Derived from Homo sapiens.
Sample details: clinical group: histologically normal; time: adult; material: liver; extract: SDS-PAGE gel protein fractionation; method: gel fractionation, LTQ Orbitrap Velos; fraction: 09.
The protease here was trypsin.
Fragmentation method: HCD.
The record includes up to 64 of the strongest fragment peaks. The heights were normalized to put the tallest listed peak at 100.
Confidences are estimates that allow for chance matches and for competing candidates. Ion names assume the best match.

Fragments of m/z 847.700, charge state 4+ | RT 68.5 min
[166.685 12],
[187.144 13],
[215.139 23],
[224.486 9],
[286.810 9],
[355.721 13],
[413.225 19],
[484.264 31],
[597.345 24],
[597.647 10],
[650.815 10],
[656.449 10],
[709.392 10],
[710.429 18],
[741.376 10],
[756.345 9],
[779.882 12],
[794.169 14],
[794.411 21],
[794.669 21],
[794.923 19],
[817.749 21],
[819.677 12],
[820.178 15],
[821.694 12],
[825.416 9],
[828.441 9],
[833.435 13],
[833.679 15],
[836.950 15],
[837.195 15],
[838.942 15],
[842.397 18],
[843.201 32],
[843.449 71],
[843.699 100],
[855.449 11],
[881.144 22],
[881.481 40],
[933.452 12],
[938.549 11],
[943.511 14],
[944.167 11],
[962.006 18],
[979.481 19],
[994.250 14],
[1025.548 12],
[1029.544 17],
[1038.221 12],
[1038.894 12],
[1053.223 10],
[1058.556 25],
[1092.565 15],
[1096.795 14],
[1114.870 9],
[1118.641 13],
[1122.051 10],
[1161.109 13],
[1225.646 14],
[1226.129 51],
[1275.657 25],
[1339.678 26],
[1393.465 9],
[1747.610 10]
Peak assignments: 187.14 a2 | 215.14 b2 | 355.72 y6 2+ | 413.23 y3 | 484.26 y4 | 597.35 y5 | 710.43 y6 | 741.38 b20 3+ | 794.17 y28 4+ | 843.20 precursor-H2O 4+ | 843.45 precursor-NH3 4+ | 843.70 precursor-NH3 4+ M+1 | 881.14 y23 3+ | 881.48 y23 3+ M+1 | 938.55 y8 | 962.01 b17 2+ | 1029.54 y27 3+ | 1038.22 b28 3+ | 1058.56 y28 3+ | 1161.11 b21 2+ | 1225.65 b22 2+ | 1339.68 b13
Leading candidate: LTSGTTWHTAGLLWQLRPSDVEVELLAHTR [strong, 90%]
Formula: C152H239N43O45 | Theoretical neutral mass: 3386.7735 Da | Explained intensity: 49% | Bonds covered: 13 of 29 | Source protein: Sarcosine dehydrogenase, mitochondrial (SARDH, Q9UL12) | Protein positions: 101-130 | Organism: Homo sapiens | Precursor neutral mass: 3386.771 Da